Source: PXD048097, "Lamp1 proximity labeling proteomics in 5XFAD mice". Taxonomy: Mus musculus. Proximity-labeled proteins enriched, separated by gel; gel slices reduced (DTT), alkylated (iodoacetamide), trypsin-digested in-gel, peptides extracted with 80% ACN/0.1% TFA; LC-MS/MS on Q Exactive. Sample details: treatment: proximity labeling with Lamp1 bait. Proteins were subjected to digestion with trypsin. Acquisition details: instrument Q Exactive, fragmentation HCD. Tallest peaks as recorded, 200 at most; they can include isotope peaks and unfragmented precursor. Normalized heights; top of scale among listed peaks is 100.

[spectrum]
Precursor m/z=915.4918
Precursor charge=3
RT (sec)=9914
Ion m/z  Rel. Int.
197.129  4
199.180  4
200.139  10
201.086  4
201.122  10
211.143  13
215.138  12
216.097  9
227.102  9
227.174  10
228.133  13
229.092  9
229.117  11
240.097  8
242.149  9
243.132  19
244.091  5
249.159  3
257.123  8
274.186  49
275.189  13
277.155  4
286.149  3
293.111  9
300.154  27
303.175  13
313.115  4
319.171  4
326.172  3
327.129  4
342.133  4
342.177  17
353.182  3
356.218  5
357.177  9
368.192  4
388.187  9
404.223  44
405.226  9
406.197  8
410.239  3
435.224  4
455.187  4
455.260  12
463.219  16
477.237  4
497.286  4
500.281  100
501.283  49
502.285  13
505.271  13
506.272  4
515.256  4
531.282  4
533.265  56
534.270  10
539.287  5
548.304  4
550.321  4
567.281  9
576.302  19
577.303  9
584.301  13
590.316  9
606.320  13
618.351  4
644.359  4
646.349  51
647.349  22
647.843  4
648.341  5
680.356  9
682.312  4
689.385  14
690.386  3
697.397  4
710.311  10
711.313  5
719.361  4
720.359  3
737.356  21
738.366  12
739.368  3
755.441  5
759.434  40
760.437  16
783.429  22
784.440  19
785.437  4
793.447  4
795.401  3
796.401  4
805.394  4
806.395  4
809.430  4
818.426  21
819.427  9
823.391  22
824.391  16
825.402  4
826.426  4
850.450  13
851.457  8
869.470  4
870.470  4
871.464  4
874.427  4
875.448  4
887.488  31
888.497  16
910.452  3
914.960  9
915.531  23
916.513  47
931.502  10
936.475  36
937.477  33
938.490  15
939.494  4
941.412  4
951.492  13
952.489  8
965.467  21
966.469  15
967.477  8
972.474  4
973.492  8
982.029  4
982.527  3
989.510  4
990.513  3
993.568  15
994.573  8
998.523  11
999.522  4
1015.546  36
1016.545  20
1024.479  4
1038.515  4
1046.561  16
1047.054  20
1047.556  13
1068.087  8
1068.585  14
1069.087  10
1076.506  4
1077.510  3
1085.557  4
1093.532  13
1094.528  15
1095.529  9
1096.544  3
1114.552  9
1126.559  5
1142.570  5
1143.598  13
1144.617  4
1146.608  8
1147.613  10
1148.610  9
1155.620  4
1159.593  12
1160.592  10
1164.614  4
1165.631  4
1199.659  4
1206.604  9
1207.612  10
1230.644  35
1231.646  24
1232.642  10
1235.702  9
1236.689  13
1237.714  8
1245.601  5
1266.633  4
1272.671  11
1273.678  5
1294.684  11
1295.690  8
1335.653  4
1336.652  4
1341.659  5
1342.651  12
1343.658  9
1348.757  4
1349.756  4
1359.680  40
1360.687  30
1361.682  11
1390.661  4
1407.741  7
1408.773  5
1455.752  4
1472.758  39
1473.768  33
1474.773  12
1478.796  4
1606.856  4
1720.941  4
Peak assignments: {"303.175": "y2", "404.223": "y3", "533.265": "y4", "646.349": "y5", "759.434": "y6", "887.488": "y7", "1015.546": "y8", "1143.598": "y9", "1230.644": "y10", "1359.680": "y11", "1472.758": "y12", "850.450": "y14^2", "300.154": "b3", "463.219": "b4", "576.302": "b5", "689.385": "b6", "818.426": "b7", "931.502": "b8", "1159.593": "b10", "1272.671": "b11", "286.149": "y2-NH3", "515.256": "y4-H2O", "869.470": "y7-H2O", "998.523": "y8-NH3", "1341.659": "y11-H2O", "1342.651": "y11-NH3", "1455.752": "y12-NH3", "1142.570": "b10-NH3", "435.224": "a4", "548.304": "a5", "199.180": "internal LL-CO", "200.139": "internal LN-CO", "201.122": "internal VE-CO", "215.138": "internal LE-CO", "216.097": "internal SQ", "227.174": "internal LL", "228.133": "internal LN", "229.092": "internal NN", "229.117": "internal VE", "242.149": "internal QL", "243.132": "internal LE", "249.159": "internal YL-CO", "257.123": "internal QQ", "277.155": "internal YL", "293.111": "internal EY", "342.177": "internal LNN", "356.218": "internal LLE", "357.177": "internal ELN", "388.187": "internal EYL-H2O", "406.197": "internal EYL", "455.260": "internal LNNI", "405.226": "y3 isotope", "534.270": "y4 isotope", "577.303": "b5 isotope", "647.349": "y5 isotope", "690.386": "b6 isotope", "760.437": "y6 isotope", "819.427": "b7 isotope", "870.470": "y7-H2O isotope", "888.497": "y7 isotope", "999.522": "y8-NH3 isotope", "1016.545": "y8 isotope", "1160.592": "b10 isotope", "1231.646": "y10 isotope", "1232.642": "y10 2nd isotope", "1273.678": "b11 isotope", "1343.658": "y11-NH3 isotope", "1360.687": "y11 isotope", "1361.682": "y11 2nd isotope", "1473.768": "y12 isotope", "1474.773": "y12 2nd isotope"}
Assignment: AVEYLLELNNIIESQQQLLETQR, probability 90%
Molecular formula: C120H198N32O41
Theoretical neutral mass: 2743.4392 Da
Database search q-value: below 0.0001
Protein match: IQ motif and SEC7 domain-containing protein 2 (Iqsec2, Q5DU25)
Position in protein: 19-41
Organism: Mus musculus
Observed mass: 2743.454 Da